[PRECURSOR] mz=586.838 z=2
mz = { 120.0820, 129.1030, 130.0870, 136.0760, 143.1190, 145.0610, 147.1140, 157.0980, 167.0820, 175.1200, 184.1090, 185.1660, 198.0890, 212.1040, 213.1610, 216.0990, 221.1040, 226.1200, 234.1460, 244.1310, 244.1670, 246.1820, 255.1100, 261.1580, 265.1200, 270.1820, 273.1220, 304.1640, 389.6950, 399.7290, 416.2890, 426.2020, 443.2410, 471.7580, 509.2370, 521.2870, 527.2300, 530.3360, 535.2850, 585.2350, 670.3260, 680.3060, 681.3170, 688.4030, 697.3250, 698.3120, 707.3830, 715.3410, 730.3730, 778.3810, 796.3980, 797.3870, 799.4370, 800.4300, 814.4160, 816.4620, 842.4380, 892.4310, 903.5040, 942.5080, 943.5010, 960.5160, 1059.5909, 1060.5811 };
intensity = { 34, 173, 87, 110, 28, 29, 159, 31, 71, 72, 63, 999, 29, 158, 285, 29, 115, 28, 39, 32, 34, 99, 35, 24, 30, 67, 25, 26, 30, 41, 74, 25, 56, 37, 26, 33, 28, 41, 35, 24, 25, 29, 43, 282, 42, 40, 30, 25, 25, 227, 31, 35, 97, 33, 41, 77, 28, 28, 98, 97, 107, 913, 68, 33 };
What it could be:
1) LVGSQTGNGIVK - confident, 99%
Modified residues: none | Molecular formula: C50H89N15O17 | Theoretical neutral mass: 1171.6561 Da | Share of listed intensity explained: 73% | Backbone bonds with an ion: 10 of 11 | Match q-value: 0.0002 | Neutral mass: 1171.661 Da
Peak annotations:
y1 147.1140
y2 246.1820
y4 416.2890
y5 530.3360
y7 688.4030
y8 816.4620
y9 903.5040
y10 960.5160
y11 1059.5909
b2 213.1610
b3 270.1820
b9 814.4160
y1-H2O 129.1030
y1-NH3 130.0870
y8-NH3 799.4370
y8-H2O(2+) 399.7290
y9-H2O(2+) 443.2410
y10-H2O 942.5080
y10-NH3 943.5010
y10-H2O(2+) 471.7580
y11-H2O(2+) 521.2870
b9-H2O 796.3980
b9-NH3 797.3870
a2 185.1660
int. GS 145.0610
int. VG 157.0980
int. SQ-H2O 198.0890
int. SQ 216.0990
int. VGS-H2O 226.1200
int. VGS 244.1310
int. GSQ-H2O 255.1100
int. GSQ 273.1220

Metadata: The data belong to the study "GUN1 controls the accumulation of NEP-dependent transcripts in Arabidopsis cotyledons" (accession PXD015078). Source species: Arabidopsis thaliana. Conditions of this sample: strain: Col-0; genotype: wild type; material: seedlings (cotyledons); treatment: lincomycin; time: 6 days after sowing; extract: soluble protein fraction. For digestion, trypsin was used. MS instrument: Q Exactive.